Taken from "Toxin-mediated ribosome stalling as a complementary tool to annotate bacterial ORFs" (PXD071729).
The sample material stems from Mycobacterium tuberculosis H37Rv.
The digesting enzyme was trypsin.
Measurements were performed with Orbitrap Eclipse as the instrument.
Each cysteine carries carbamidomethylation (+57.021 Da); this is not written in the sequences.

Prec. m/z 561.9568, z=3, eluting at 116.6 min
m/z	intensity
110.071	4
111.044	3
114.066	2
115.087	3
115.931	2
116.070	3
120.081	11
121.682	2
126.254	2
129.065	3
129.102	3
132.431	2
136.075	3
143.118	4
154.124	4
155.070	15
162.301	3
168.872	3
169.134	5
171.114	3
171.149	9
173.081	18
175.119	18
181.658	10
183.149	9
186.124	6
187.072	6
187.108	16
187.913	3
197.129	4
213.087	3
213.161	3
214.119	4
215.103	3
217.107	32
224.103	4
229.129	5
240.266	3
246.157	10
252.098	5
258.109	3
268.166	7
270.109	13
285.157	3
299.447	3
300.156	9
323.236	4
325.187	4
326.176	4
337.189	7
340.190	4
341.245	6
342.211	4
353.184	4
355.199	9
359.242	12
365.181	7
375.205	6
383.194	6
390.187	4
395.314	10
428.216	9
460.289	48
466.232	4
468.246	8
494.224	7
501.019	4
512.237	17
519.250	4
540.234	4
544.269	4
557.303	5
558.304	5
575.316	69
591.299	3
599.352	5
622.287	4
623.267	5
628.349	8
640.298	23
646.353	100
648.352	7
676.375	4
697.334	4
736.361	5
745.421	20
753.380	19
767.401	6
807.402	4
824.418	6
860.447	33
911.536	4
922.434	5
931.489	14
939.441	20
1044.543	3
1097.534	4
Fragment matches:
y1 +R: 175.119
y2 +A: 246.157
y3 +L: 359.242
y4 +T: 460.289
y5 +D: 575.316
y6 +A: 646.353
y7 +V: 745.421
y8 +D: 860.447
y9 +A: 931.489
b3 +DGP: 270.109
b4 +L: 383.194
b5 +E: 512.237
b6 +Q: 640.298
b7 +L: 753.380
b8 +A: 824.418
b9 +D: 939.441
y2-NH3: 229.129
y3-NH3: 342.211
y5-H2O: 557.303
y6-H2O: 628.349
b3-H2O: 252.098
b4-H2O: 365.181
b5-H2O: 494.224
b6-H2O: 622.287
b6-NH3: 623.267
b7-NH3: 736.361
a4: 355.199
VA-CO internal: 143.118
VA internal: 171.114
AD internal: 187.072
DV-CO internal: 187.108
DV internal: 215.103
EQ internal: 258.109
GPL internal: 268.166
LAD internal: 300.156
PLE internal: 340.190
QLAD internal: 428.216
PLEQ internal: 468.246
Hits:
#1 DGPLEQLADVADTLAR [0.99]
Explained intensity: 65% | Bond coverage: 13 of 15 | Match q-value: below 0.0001 | Source protein: Uncharacterized protein (Rv0756c, P71813) | Residues: 165-180 | Order not fixed by the main ion series: D1-P3